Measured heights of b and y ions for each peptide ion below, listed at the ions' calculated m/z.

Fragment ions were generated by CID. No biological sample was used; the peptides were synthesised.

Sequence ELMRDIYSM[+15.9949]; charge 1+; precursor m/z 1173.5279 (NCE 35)
m=374.174;h=1 [b3] m=416.149;h=1 [y3] m=529.233;h=2 [y4]
m=530.276;h=25 [b4] m=644.260;h=1 [y5] m=645.302;h=61 [b5]
m=758.387;h=14 [b6] m=800.361;h=3 [y6] m=921.450;h=19 [b7]
m=931.401;h=8 [y7] m=1008.482;h=100 [b8] m=1044.485;h=66 [y8]

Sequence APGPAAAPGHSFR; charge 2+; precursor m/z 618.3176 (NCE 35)
m=175.119;h=1 [y1] m=226.119;h=2 [b3] m=322.187;h=2 [y2]
m=323.171;h=9 [b4] m=350.680;h=4 [y6(2+)] m=386.198;h=1 [y7(2+)]
m=394.208;h=11 [b5] m=409.219;h=5 [y3] m=414.212;h=1 [b10(2+)]
m=421.717;h=2 [y8(2+)] m=457.236;h=1 [y9(2+)] m=457.728;h=1 [b11(2+)]
m=465.246;h=20 [b6] m=505.762;h=35 [y10(2+)] m=531.262;h=1 [b12(2+)]
m=534.273;h=88 [y11(2+)] m=536.283;h=25 [b7] m=546.278;h=3 [y4]
m=582.799;h=57 [y12(2+)] m=603.300;h=3 [y5] m=633.336;h=1 [b8]
m=690.357;h=1 [b9] m=700.353;h=100 [y6] m=771.390;h=40 [y7]
m=827.416;h=4 [b10] m=842.427;h=18 [y8] m=913.464;h=6 [y9]
m=914.448;h=4 [b11] m=1010.517;h=8 [y10] m=1061.516;h=2 [b12]
m=1067.538;h=18 [y11] m=1164.591;h=1 [y12]

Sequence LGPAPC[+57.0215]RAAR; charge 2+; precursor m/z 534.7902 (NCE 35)
m=171.113;h=2 [b2] m=175.119;h=45 [y1] m=246.156;h=5 [y2]
m=268.166;h=20 [b3] m=317.166;h=17 [y5(2+)] m=317.193;h=17 [y3]
m=339.203;h=15 [b4] m=365.693;h=32 [y6(2+)] m=376.697;h=1 [b7(2+)]
m=401.211;h=2 [y7(2+)] m=412.216;h=1 [b8(2+)] m=436.255;h=4 [b5]
m=449.737;h=83 [y8(2+)] m=473.294;h=8 [y4] m=478.248;h=73 [y9(2+)]
m=596.286;h=3 [b6] m=633.325;h=4 [y5] m=730.378;h=35 [y6]
m=752.387;h=13 [b7] m=801.415;h=4 [y7] m=823.424;h=9 [b8]
m=894.461;h=100 [b9] m=898.468;h=3 [y8] m=955.489;h=1 [y9]

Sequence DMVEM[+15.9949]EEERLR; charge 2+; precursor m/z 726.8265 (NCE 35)
m=247.075;h=7 [b2] m=288.203;h=7 [y2] m=346.143;h=5 [b3]
m=351.698;h=2 [y5(2+)] m=416.220;h=2 [y6(2+)] m=444.304;h=23 [y3]
m=475.186;h=5 [b4] m=489.737;h=24 [y7(2+)] m=554.259;h=4 [y8(2+)]
m=573.347;h=26 [y4] m=583.229;h=3 [b9(2+)] m=603.793;h=6 [y9(2+)]
m=622.221;h=4 [b5] m=639.771;h=2 [b10(2+)] m=669.313;h=100 [y10(2+)]
m=702.389;h=10 [y5] m=751.264;h=3 [b6] m=831.432;h=3 [y6]
m=880.306;h=6 [b7] m=978.467;h=1 [y7] m=1009.349;h=7 [b8]
m=1107.510;h=1 [y8] m=1165.450;h=5 [b9] m=1206.578;h=1 [y9]
m=1278.534;h=8 [b10]